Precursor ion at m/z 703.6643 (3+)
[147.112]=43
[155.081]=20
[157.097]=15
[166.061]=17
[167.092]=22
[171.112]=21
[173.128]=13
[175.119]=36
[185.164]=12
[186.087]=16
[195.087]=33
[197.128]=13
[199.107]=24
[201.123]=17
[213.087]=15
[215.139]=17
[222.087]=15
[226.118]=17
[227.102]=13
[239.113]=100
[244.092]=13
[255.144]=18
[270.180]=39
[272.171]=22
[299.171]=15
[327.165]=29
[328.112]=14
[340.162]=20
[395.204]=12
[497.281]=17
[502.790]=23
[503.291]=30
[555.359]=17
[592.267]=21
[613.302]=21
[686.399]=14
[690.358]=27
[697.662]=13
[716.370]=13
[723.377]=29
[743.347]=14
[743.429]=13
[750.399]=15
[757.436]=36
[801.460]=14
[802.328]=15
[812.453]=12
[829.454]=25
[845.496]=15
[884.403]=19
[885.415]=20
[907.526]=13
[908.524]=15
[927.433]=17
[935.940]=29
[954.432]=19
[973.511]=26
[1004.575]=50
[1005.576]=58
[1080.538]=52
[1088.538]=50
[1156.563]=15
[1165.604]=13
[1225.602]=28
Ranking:
#1 THTMEGNLHDTDAMGIIPR - 99%
Elemental formula: C87H141N27O30S2
Matched intensity: 33%
Bond coverage: 10 of 18
Protein's organism: Sparus aurata
Measured neutral mass: 2107.971 Da
Ion assignments: 175.12: y1; 272.17: y2; 555.36: y5; 686.40: y6; 757.44: y7; 973.51: y9; 1088.54: y10; 1225.60: y11; 613.30: y11^2; 885.42: y16^2; 935.94: y17^2; 239.11: b2; 340.16: b3; 255.14: y2-17; 927.43: y17-17^2; 227.10: b4-18^2; 697.66: prec-18^3

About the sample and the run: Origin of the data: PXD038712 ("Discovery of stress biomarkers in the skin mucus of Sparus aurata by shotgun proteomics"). The sample is from Sparus aurata. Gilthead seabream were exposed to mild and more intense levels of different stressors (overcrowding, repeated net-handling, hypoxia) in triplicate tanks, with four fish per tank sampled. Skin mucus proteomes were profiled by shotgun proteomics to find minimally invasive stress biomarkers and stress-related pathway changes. The sample: material: skin mucus; treatment: hypoxia. The peptides come from proteins digested with trypsin. The experiment used Q Exactive as its mass spectrometer.